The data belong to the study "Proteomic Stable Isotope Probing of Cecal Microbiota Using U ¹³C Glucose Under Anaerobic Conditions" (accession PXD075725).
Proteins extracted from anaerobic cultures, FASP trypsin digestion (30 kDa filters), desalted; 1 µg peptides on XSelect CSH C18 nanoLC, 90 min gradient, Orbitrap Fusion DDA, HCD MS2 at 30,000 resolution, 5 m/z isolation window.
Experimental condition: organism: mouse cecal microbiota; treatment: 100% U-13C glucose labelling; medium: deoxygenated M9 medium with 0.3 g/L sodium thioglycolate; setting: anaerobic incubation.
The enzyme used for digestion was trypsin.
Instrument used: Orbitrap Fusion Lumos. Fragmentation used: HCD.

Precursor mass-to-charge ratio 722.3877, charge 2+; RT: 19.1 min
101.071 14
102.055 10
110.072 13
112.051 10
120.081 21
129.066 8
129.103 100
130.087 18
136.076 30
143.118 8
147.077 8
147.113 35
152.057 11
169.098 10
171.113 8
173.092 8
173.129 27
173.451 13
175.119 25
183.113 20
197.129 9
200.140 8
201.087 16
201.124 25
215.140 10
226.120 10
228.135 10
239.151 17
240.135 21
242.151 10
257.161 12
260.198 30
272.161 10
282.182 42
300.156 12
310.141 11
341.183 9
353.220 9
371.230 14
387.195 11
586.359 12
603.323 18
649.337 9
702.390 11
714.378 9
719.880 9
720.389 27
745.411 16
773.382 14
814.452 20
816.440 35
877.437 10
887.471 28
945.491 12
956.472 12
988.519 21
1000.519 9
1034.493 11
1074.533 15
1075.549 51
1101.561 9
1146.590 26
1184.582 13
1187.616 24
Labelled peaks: y1 +K at 147.113, y2 +L at 260.198, y7 at 745.411, y8 +A at 816.440, y9 +E at 945.491, y10 +E at 1074.533, y11 +L at 1187.616, b2 +KQ at 257.161, b9 at 956.472, b11 +VE at 1184.582, b12^2 +L at 649.337, y1-H2O at 129.103, y1-NH3 at 130.087, y3-H2O at 371.230, b2-H2O at 239.151, b2-NH3 at 240.135, b3-NH3 at 353.220, b6-H2O^2 at 341.183, int AEV at 300.156, imm Q at 101.071, imm E at 102.055
Peptide: KQLEEAGAEVELK (very high)
Explained intensity: 39%
Observed mass: 1442.761 Da
Order not shown by the fragments: K1-Q2, G7-E9, V10-E11